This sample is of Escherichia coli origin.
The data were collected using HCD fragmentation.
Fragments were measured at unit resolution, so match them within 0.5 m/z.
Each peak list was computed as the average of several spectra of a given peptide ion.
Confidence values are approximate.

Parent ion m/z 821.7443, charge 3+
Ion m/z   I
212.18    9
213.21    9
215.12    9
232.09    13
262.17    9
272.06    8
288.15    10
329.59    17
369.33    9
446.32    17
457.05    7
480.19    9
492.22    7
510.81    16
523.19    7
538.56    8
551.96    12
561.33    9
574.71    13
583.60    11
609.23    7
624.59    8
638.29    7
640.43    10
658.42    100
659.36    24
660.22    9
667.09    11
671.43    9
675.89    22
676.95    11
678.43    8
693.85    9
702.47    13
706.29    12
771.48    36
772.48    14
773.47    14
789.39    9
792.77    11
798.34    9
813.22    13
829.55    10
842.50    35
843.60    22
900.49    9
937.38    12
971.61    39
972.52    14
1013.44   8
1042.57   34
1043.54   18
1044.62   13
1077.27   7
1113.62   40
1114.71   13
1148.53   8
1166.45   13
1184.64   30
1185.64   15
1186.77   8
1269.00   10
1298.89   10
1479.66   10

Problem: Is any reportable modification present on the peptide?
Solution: Yep: carbamidomethylation on C2.

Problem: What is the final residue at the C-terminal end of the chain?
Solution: Arginine, symbol R.

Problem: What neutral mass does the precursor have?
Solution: The neutral mass is 2462.211 Da, from (m/z − 1.00728) × 3.

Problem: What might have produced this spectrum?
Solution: {"AC[Carbamidomethyl]FTESIQTQIAAAEALPDAISR": 0.99}

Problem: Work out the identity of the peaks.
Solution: 262.17 (y2); 446.32 (y4); 561.33 (y5); 658.42 (y6); 771.48 (y7); 842.50 (y8); 971.61 (y9); 1042.57 (y10); 1113.62 (y11); 1184.64 (y12); 232.09 (b2); 480.19 (b4); 609.23 (b5); 937.38 (b8); 1166.45 (b10); 675.89 (b12(2+)); 1148.53 (b10-18); 667.09 (b12-18(2+)); 702.47 (b13-18(2+)); 659.36 (y6+i); 772.48 (y7+i); 843.60 (y8+i); 972.52 (y9+i); 1043.54 (y10+i); 1114.71 (y11+i); 1185.64 (y12+i)

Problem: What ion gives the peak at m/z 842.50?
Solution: Identity of m/z 842.50: y8 - the last 8 residues (ALPDAISR), charge 1+.

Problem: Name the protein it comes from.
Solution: DnaA initiator-associating protein DiaA (diaA, P66817), residues 7 to 29.

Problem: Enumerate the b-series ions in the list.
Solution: b2, b4, b5, b8, b10 and b12.

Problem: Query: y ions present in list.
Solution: y2, y4, y5, y6, y7, y8, y9, y10, y11 and y12.